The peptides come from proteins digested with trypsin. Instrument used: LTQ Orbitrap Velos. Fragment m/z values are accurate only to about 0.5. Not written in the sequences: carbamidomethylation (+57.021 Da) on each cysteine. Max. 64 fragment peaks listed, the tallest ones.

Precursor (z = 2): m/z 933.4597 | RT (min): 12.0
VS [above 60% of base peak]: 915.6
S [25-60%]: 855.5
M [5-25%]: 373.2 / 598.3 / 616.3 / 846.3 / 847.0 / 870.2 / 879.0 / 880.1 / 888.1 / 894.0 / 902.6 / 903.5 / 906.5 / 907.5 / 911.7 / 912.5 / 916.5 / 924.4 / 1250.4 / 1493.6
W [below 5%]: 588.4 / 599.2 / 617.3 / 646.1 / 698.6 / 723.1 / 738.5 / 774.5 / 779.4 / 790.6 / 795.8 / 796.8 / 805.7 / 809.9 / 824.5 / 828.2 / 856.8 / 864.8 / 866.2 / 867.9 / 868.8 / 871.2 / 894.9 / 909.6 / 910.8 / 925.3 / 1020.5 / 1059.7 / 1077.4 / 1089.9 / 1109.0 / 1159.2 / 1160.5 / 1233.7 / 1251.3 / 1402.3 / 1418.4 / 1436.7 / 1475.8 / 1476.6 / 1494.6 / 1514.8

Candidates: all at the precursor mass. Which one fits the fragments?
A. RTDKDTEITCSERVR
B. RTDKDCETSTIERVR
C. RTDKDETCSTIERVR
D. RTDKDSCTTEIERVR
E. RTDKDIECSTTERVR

Answer: A
Matched b and y fragment ions: 11 for A, 8 for B, 9 for C, 9 for D and 8 for E.

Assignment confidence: 99%
Fragment assignments: [(373.2, "b3"), (598.3, "b5-H2O"), (616.3, "b5"), (617.3, "b5 isotope"), (738.5, "y12-H2O++"), (795.8, "y13-H2O++"), (828.2, "b7-H2O"), (846.3, "b7"), (855.5, "y14++"), (924.4, "prec-H2O++"), (1250.4, "y10"), (1251.3, "y10 isotope"), (1475.8, "y12-H2O"), (1476.6, "y12-NH3"), (1493.6, "y12"), (1494.6, "y12 isotope")]